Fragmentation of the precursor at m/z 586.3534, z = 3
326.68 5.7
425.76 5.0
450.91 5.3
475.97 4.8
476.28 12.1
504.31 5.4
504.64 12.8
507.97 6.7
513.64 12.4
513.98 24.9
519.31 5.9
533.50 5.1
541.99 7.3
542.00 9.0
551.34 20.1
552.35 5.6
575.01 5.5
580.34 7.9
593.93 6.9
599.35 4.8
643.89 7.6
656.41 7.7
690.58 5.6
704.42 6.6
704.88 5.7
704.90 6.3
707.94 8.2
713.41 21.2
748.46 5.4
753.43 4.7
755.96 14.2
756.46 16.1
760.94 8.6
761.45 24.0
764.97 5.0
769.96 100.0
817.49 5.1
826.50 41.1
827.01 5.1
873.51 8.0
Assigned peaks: 769.96 (b14²⁺), 826.50 (b15²⁺), 761.45 (b14-NH3²⁺), 713.41 (b13²⁺), 756.46 (y14-NH3²⁺), 755.96 (y14-H2O²⁺), 760.94 (b14-H2O²⁺), 707.94 (y13²⁺), 873.51 (y8), 580.34 (precursor-H2O³⁺), 643.89 (y12²⁺), 704.90 (b13-NH3²⁺), 817.49 (b15-H2O²⁺), 764.97 (y14²⁺), 753.43 (b7-H2O)
Rank 1: DLNKAKTLGQRLSLLS
ID confidence: fairly confident
Not ruled out: none in contention
PTMs: none | Formula: C76H137N23O24 | Error: +10.1 ppm | Explained intensity: 58% | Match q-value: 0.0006 | Species: Mus musculus | Neutral mass: 1756.038 Da | Order not fixed by the main ion series: D1-L2, A5-L8, G9-S13

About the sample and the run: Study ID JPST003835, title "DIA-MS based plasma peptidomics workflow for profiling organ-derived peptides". Organism of origin: Mus musculus. Endogenous peptide extraction from mouse plasma (6 µL equivalent) and organs (400 µg equivalent); timsTOF HT LC-MS with DDA and DIA acquisition; some liver DDA runs compare precursor charge ranges 1-5 and 2-5. Recorded for this sample: material: liver; extract: endogenous peptide extract. Protease: none. Instrument | timsTOF HT.